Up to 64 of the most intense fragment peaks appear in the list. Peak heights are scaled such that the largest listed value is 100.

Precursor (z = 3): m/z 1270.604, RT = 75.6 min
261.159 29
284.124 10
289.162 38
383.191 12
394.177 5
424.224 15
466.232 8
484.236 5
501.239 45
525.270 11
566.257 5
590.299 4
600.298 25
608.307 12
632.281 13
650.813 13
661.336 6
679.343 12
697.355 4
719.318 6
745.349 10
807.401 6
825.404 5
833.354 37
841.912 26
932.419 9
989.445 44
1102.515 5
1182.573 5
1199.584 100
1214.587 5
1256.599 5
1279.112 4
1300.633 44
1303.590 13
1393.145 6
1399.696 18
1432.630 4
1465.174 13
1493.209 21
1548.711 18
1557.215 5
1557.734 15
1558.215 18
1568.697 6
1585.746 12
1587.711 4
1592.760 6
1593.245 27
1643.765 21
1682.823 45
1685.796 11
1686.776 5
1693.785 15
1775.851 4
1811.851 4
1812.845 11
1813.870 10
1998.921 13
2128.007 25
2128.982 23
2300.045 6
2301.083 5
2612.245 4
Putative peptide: LFYTTAQGGSVEEKGPFGEEPGEVTPIGVNSMPDNR
Certainty: very high, 99%
Modified residues: none
Chemical formula: C166H253N43O58S
Explained intensity: 75%
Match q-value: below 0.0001
Protein's organism: Paracoccus denitrificans
Observed mass: 3808.790 Da
Ions assigned:
261.159 29 b2
284.124 10 int(EPG)
289.162 38 y2
383.191 12 int(PGEV)
394.177 5 ?
424.224 15 b3
466.232 8 ?
484.236 5 int(PGEVT)
501.239 45 y4
525.270 11 b4
566.257 5 ?
590.299 4 ?
600.298 25 y11++
608.307 12 b5-H2O
632.281 13 y5
650.813 13 y12++
661.336 6 ?
679.343 12 b6-H2O
697.355 4 b6
719.318 6 y6
745.349 10 ?
807.401 6 b7-H2O
825.404 5 b7
833.354 37 y7
841.912 26 y16++
932.419 9 y8
989.445 44 y9
1102.515 5 y10
1182.573 5 y11-NH3
1199.584 100 y11
1214.587 5 ?
1256.599 5 ?
1279.112 4 ?
1300.633 44 y12
1303.590 13 ?
1393.145 6 ?
1399.696 18 y13
1432.630 4 ?
1465.174 13 ?
1493.209 21 y29++
1548.711 18 y30-NH3++
1557.215 5 y30++
1557.734 15 ?
1558.215 18 ?
1568.697 6 ?
1585.746 12 y15
1587.711 4 ?
1592.760 6 y31++
1593.245 27 ?
1643.765 21 ?
1682.823 45 y16
1685.796 11 ?
1686.776 5 ?
1693.785 15 y33++
1775.851 4 ?
1811.851 4 y17
1812.845 11 b17
1813.870 10 ?
1998.921 13 b19
2128.007 25 b20
2128.982 23 ?
2300.045 6 ?
2301.083 5 ?
2612.245 4 ?

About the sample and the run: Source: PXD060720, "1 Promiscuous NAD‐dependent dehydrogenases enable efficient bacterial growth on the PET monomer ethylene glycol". The origin of the sample is Paracoccus denitrificans SD1. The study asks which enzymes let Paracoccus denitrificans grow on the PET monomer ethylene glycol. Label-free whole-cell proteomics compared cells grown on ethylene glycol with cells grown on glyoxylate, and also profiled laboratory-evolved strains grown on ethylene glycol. Sample details: material: cells. Proteolysis: trypsin. Recorded with HCD fragmentation (instrument: Orbitrap Exploris 480).